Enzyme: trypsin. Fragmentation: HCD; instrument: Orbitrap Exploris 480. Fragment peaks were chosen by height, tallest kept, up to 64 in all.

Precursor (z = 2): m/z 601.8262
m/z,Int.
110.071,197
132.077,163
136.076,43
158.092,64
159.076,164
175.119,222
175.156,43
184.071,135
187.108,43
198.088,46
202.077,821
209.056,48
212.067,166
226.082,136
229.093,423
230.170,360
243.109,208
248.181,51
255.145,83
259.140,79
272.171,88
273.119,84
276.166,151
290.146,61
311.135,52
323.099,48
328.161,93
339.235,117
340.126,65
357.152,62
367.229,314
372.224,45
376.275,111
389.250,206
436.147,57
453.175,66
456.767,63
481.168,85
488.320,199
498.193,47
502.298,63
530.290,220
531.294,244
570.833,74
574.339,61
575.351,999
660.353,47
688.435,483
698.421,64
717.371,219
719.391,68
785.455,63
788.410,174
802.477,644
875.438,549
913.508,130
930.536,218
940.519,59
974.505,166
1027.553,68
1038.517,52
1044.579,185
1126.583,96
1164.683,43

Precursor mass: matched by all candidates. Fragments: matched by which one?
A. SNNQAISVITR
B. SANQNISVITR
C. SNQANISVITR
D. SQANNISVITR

B: SANQNISVITR. Match counts for b and y ions: 6 for A, 11 for B, 7 for C and 7 for D.

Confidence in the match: 0.99
Ion assignments:
  575.351 y5
  802.477 y7
  688.435 y6
  175.119 y1
  930.536 y8
  389.250 y3
  488.320 y4
  1044.579 y9
  159.076 b2
  276.166 y2
  913.508 y8-NH3
  273.119 b3
  259.140 y2-NH3
  1027.553 y9-NH3
  158.092 y1-NH3
  456.767 y8-H2O^2
  785.455 y7-NH3
  357.152 internal NQN
  498.193 b5-NH3
  372.224 y3-NH3